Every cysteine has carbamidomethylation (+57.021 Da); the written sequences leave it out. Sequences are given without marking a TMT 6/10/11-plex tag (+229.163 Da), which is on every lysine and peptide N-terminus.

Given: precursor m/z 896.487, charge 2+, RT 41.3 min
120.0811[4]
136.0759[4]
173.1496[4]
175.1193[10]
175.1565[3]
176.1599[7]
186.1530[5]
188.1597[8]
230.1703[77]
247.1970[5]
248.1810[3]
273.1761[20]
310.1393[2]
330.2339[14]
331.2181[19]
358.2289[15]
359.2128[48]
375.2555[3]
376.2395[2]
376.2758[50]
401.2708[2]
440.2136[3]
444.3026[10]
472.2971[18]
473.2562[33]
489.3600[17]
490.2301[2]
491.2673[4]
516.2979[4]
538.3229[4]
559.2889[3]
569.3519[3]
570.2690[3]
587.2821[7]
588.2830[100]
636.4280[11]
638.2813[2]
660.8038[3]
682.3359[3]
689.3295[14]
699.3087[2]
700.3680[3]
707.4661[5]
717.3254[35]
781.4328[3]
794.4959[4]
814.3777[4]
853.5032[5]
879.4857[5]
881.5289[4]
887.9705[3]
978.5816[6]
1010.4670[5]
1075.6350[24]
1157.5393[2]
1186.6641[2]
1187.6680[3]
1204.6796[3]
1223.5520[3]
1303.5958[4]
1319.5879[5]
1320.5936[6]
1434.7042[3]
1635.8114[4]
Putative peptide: QDDEPPSSAFIK
Certainty: strong, 90%
Theoretical neutral mass: 1790.9456 Da; Matched intensity: 65%; Backbone bonds with an ion: 11 of 11; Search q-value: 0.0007; Organism: Mus musculus; Order not fixed by the main ion series: none
Fragment ions:
| m/z | ion |
|---|---|
| 376.2758 | y1 +K |
| 489.3600 | y2 +I |
| 636.4280 | y3 +F |
| 707.4661 | y4 +A |
| 794.4959 | y5 +S |
| 881.5289 | y6 +S |
| 978.5816 | y7 +P |
| 1075.6350 | y8 +P |
| 538.3229 | y8^2 |
| 1204.6796 | y9 +E |
| 358.2289 | b1 +Q |
| 473.2562 | b2 +D |
| 588.2830 | b3 +D |
| 717.3254 | b4 +E |
| 814.3777 | b5 +P |
| 1303.5958 | b10 |
| 1186.6641 | y9-H2O |
| 570.2690 | b3-H2O |
| 699.3087 | b4-H2O |
| 330.2339 | a1 |
| 689.3295 | a4 |
| 887.9705 | precursor-NH3^2 |
| 440.2136 | int. PPSSA |
| 490.2301 | int. PSSAF |
| 587.2821 | int. PPSSAF |
| 120.0811 | imm. F |
| 230.1703 | whole tag |

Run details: The biological material was derived from Mus musculus. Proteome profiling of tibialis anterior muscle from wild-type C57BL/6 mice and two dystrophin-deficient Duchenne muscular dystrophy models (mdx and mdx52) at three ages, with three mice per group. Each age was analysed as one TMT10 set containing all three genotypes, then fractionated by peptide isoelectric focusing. Recorded for this sample: strain: C57BL/6 background; material: tibialis anterior muscle; health: mixed: healthy and Duchenne muscular dystrophy models; time: 80 weeks of age; multiplexed genotypes: wild type, mdx, mdx52 (3 mice each); fraction: IEF fraction 20. Enzyme: trypsin. The instrument in this experiment was Q Exactive; ions were fragmented by HCD.